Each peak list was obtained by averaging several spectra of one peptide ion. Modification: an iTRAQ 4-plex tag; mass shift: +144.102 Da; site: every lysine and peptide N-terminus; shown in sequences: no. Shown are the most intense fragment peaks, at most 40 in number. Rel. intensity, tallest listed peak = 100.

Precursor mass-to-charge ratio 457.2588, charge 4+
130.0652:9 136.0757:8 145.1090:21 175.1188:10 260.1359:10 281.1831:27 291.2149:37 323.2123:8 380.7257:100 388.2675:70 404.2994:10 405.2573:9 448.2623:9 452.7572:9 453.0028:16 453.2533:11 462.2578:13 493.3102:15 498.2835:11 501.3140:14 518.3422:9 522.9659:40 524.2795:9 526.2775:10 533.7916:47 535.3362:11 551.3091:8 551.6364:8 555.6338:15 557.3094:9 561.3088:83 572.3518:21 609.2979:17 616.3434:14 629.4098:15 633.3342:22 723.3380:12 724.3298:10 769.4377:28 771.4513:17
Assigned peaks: 175.1188 (y1), 281.1831 (y3^2), 533.7916 (y7^2), 522.9659 (y10^3), 260.1359 (b1), 323.2123 (b3^2), 380.7257 (b4^2), 462.2578 (b5^2), 633.3342 (b8^2), 769.4377 (b9^2), 551.3091 (b10^3), 453.2533 (b5-18^2), 452.7572 (precursor-18^4), 453.0028 (precursor-17^4), 501.3140 (internal LKD), 136.0757 (immonium Y), 145.1090 (tag ion), 551.6364 (b10^3 isotope)
ID: DLKDYLNDKNR, confident, 99%
Modified residues: only the fixed ones | Calculated monoisotopic mass: 1825.0059 Da | Matched intensity: 49% | Bond coverage: 7 of 10 | Stretches of unproven order: L2-K3, L6-D8

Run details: The specimen is from Plasmodium falciparum. Fragmentation: HCD.